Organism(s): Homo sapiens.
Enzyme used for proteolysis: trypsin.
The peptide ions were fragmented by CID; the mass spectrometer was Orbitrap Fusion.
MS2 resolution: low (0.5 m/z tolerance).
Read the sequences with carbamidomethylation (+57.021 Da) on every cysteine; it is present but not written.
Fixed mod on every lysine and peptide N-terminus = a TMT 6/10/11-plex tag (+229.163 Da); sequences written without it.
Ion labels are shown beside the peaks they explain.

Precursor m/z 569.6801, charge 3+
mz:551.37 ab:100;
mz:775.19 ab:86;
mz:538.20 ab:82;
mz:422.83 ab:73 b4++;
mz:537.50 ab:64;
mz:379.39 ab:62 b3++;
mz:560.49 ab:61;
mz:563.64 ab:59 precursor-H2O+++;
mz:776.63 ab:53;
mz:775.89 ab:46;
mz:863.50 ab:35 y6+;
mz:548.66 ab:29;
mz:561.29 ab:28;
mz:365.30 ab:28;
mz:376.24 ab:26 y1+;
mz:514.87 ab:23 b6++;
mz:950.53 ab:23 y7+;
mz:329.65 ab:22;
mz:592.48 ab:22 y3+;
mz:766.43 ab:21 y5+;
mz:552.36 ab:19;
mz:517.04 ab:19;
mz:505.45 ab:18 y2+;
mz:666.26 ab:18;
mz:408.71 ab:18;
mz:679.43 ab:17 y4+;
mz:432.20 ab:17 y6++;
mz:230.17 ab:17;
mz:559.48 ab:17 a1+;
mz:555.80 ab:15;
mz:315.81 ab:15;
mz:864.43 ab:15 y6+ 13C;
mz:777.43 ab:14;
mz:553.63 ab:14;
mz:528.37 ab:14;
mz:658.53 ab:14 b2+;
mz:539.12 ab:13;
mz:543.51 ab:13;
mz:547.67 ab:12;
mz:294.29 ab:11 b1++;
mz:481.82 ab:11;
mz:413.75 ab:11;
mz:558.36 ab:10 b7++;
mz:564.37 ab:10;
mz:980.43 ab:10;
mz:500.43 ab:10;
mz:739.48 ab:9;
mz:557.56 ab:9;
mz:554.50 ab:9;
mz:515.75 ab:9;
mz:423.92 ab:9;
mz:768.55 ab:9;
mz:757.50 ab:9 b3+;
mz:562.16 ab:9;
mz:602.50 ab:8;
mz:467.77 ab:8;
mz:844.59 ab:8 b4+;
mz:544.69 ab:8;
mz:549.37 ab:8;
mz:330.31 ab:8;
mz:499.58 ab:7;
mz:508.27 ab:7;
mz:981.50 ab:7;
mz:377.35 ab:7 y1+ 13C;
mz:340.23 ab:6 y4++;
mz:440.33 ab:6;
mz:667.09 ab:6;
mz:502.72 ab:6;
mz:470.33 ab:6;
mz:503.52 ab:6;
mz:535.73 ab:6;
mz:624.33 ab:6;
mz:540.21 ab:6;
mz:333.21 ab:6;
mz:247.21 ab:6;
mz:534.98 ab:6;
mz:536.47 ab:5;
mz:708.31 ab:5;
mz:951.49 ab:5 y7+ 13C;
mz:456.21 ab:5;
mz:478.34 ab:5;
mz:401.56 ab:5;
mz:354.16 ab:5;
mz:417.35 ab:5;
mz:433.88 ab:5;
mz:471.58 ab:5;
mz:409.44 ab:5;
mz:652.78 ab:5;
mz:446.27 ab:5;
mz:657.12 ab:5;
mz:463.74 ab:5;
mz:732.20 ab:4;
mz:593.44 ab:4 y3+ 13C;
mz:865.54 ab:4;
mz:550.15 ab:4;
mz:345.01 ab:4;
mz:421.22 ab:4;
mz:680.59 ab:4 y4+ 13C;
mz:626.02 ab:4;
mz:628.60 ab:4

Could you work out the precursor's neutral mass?
1706.018 Da [(m/z − 1.00728) × 3].

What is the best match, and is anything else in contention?
KAVSPSSSEK
Chance of being right: 99%